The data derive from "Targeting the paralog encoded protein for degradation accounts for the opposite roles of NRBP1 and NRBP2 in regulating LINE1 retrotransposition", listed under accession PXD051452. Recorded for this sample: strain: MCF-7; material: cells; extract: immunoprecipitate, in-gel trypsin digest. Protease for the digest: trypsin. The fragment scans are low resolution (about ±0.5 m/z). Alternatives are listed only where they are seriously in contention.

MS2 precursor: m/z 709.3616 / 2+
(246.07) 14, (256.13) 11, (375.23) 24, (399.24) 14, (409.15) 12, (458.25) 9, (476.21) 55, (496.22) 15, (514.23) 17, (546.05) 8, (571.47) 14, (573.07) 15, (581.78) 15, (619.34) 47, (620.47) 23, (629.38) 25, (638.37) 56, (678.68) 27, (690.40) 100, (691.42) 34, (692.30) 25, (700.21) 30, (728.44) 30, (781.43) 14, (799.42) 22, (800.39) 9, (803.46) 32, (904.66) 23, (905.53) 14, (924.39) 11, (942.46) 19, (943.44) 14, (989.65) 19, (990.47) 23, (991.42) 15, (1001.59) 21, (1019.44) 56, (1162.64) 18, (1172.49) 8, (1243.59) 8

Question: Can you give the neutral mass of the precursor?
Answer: From (m/z − 1.00728) × 2 we get 1416.709 Da.

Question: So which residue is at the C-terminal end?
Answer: The residue is arginine (R).

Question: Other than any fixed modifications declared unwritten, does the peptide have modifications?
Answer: Yes, as follows: methylation on E4 and methylation on E9.

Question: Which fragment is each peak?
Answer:
246.07 y2 +AR
375.23 y3 +E
476.21 y4 +T
619.34 y5 +E(me)
690.40 y6 +A
803.46 y7 +L
1019.44 y9 +DT
1162.64 y10 +E(me)
581.78 y10++
638.37 y11++ +L
256.13 b3 +AAL
399.24 b4 +E(me)
514.23 b5 +D
728.44 b7 +TL
799.42 b8 +A
942.46 b9 +E(me)
1172.49 b11 +TE
1243.59 b12 +A
458.25 y4-H2O
1001.59 y9-H2O
629.38 y11-H2O++
496.22 b5-H2O
781.43 b8-H2O
700.21 precursor-H2O++
620.47 y5 iso1
691.42 y6 iso1
800.39 b8 iso1
943.44 b9 iso1

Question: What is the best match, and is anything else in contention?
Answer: {"AALE(me)DTLAE(me)TEAR": "90%"}

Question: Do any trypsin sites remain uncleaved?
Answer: None.

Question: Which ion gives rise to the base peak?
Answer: What appears at m/z 690.40 is y6, namely the last 6 residues (AETEAR), charge 1+.